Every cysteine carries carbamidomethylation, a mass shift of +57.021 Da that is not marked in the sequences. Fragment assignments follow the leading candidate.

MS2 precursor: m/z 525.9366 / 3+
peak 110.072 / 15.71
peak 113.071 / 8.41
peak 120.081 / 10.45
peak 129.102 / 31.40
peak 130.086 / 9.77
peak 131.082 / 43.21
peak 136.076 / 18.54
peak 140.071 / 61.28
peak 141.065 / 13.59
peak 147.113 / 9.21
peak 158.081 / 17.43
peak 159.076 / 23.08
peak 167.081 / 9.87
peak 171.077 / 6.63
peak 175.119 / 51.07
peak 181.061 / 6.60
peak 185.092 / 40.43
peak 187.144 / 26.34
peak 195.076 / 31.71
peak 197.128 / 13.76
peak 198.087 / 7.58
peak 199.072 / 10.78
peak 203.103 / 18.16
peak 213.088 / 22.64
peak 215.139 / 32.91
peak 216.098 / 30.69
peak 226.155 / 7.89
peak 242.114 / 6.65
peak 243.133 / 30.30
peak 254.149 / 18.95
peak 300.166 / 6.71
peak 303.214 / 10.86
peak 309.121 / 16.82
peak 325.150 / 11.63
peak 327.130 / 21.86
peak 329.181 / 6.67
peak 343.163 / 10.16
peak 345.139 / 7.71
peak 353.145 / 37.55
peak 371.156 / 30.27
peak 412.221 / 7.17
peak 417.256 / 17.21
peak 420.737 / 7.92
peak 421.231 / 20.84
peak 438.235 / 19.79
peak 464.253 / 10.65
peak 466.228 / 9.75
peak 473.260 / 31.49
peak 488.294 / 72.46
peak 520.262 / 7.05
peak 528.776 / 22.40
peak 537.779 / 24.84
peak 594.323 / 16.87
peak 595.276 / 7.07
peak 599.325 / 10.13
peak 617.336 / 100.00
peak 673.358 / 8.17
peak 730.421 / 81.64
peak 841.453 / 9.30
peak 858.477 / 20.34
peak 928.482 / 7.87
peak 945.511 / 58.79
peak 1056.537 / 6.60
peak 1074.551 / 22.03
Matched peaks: 175.119 y1 +R, 303.214 y2 +K, 417.256 y3 +N, 488.294 y4 +A, 617.336 y5 +E, 730.421 y6 +L, 858.477 y7 +Q, 945.511 y8 +S, 473.260 y8++, 1074.551 y9 +E, 537.779 y9++, 594.323 y10++ +L, 673.358 y12++ +GT, 599.325 y5-H2O, 300.166 y5-H2O++, 841.453 y7-NH3, 420.737 y7-H2O++, 421.231 y7-NH3++, 928.482 y8-NH3, 464.253 y8-H2O++, 1056.537 y9-H2O, 528.776 y9-H2O++, 213.088 b2-H2O, 371.156 b4-H2O, 203.103 a2, 520.262 prec-NH3+++, 131.082 int TG-CO, 141.065 int TG-H2O, 159.076 int TG, 187.144 int TL-CO, 197.128 int TL-H2O, 198.087 int SQ-H2O, 215.139 int TL, 216.098 int SQ, 243.133 int LE, 327.130 int ESQ-H2O, 329.181 int SQL, 345.139 int ESQ
Proposed peptide: ETGTLESQLEANKR (prob. 99%)
Chemical formula: C64H110N20O26; Calculated mass: 1574.7900 Da; Precursor mass error: -1.3 ppm; Share of listed intensity explained: 68%; Backbone bonds with an ion: 11 of 13; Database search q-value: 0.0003; Order not fixed by the main ion series: E1-T2, G3-T4

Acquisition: Digestion: trypsin. Precursors were fragmented using HCD; instrument: Q Exactive HF.